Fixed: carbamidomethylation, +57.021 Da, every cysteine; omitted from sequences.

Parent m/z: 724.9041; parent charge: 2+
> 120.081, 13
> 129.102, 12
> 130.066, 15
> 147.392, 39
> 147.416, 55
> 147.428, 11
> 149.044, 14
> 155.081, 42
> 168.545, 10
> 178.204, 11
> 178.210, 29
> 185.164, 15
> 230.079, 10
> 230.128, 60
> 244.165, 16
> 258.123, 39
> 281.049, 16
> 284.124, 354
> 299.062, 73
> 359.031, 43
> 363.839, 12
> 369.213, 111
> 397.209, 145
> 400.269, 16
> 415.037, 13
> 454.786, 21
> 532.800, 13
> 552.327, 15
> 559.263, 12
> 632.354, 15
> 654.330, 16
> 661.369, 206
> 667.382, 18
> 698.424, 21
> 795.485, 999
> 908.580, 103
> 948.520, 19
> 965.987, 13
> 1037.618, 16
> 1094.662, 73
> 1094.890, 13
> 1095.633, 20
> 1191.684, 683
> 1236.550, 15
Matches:
  WAPGEIPAQVRPK | 0.99
PTMs: none; Error: +0.0 ppm; Matched intensity: 74%; Backbone bonds with an ion: 7 of 12; Protein: Titin isoform X1 (LOC113495447, A0A7E5VNR1); Species: Trichoplusia ni; Neutral mass: 1447.794 Da; Residues whose order the peaks leave open: W1-A2, P3-G4, A8-V10, P12-K13
Peak identities: 129.102 [y1-H2O]; 155.081 [internal-PG]; 230.128 [a2]; 244.165 [y2]; 258.123 [b2]; 284.124 [internal-PGE]; 397.209 [internal-PGEI]; 400.269 [y3]; 454.786 [y8++]; 552.327 [internal-PAQVR]; 654.330 [b6]; 698.424 [y6]; 795.485 [y7]; 908.580 [y8]; 1037.618 [y9]; 1191.684 [y11]

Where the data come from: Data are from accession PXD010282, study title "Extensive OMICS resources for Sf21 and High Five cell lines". Species listed for the study: Spodoptera frugiperda and Trichoplusia ni. The sample: strain: High Five; material: cells; extract: tryptic peptides, high pH reversed-phase prefractionated; method: MaxQuant Andromeda peak list, HCD FTMS. Peptides were produced with trypsin as the protease. Multiply charged fragments may be listed at their singly charged m/z, since the data were charge-deconvoluted.